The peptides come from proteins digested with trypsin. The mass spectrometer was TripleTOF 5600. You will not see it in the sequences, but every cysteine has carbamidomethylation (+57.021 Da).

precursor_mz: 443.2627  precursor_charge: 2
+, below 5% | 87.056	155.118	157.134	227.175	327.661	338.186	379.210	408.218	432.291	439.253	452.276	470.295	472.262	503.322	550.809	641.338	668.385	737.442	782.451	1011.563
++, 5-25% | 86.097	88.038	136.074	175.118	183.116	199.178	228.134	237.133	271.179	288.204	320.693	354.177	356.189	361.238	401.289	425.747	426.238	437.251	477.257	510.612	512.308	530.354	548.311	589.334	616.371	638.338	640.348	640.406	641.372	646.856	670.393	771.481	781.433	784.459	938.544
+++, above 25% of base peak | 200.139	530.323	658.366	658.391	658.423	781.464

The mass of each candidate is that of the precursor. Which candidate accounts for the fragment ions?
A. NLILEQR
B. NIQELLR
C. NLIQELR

B, namely NIQELLR. Matched b and y ions stand at 4 for A, 8 for B and 5 for C.

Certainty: probable
Other possibilities: NIQELIR (unlikely)
What each peak is for the first candidate: y1+ (175.118); y2+ (288.204); y3+ (401.289); y4+ (530.323); y5+ (658.391); y6+ (771.481); b2+ (228.134); b3+ (356.189); y2-NH3+ (271.179); y5-NH3+ (641.372); y5-H2O++ (320.693); b3-H2O+ (338.186); a1+ (87.056); a2+ (200.139); int. LL (227.175); L/I immonium (86.097)